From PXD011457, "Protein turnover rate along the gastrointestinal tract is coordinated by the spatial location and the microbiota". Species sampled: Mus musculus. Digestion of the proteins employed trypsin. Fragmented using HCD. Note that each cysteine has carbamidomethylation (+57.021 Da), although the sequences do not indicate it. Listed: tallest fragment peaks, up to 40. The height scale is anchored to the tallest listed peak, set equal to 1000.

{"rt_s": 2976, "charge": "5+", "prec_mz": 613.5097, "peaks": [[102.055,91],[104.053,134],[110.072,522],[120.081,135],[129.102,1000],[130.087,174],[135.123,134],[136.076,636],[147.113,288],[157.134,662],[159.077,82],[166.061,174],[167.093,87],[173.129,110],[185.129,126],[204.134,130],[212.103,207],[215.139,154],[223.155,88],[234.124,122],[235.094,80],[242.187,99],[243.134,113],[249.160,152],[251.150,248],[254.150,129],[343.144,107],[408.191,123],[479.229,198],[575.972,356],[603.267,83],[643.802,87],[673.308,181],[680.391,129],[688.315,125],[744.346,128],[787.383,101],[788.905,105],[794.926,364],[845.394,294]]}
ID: no confident match
Neutral mass: 3062.512 Da